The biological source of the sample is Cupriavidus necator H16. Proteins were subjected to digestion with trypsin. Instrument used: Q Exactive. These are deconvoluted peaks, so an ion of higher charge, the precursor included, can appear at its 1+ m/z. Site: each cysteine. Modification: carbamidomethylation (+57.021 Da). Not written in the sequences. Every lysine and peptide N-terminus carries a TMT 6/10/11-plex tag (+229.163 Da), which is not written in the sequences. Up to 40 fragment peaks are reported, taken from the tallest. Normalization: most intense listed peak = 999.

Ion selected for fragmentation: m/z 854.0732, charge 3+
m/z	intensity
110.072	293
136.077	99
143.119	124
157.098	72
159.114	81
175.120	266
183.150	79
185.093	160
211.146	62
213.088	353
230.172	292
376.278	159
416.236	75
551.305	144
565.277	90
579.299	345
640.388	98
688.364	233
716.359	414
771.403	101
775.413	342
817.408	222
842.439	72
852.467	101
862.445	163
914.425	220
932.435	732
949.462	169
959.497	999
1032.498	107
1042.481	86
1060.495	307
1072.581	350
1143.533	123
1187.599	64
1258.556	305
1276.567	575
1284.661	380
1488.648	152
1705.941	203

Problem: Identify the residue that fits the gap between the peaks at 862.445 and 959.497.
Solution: The interval measures 97.052 and matches proline (P), residue mass 97.053.

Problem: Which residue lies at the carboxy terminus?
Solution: Arginine [R].

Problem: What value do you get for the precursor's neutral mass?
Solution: 2559.198 Da. Working: subtract the proton mass 1.00728 from the m/z, then multiply by 3.

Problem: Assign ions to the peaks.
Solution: 175.120: y1 +R, 565.277: y4 +FNE, 775.413: y6 +PL, 862.445: y7 +S, 959.497: y8 +P, 1072.581: y9 +L, 1187.599: y10 +D, 1284.661: y11 +P, 416.236: b2 +EG, 579.299: b3 +Y, 716.359: b4 +H, 817.408: b5 +T, 932.435: b6 +D, 1060.495: b7 +Q, 1276.567: b9 +TD, 1488.648: b11 +PD, 914.425: b6-H2O, 1042.481: b7-H2O, 1143.533: b8-H2O, 1258.556: b9-H2O, 551.305: a3, 688.364: a4, 1032.498: a7, 157.098: int(PS-CO), 183.150: int(LP-CO), 185.093: int(PS), 211.146: int(LP), 213.088: int(DP), 110.072: Imm-H, 136.077: Imm-Y, 230.172: whole tag

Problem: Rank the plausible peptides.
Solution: EGYHTDQTDPDLPSPLFNER
Conf.: 99%
Close rivals: none in contention

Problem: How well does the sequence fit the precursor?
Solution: The calculated m/z equals 854.0766; accordingly, the error equals -4.0 ppm.

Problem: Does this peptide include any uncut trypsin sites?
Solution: Count: 0.

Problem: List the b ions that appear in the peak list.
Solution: b2, b3, b4, b5, b6, b7, b9 and b11.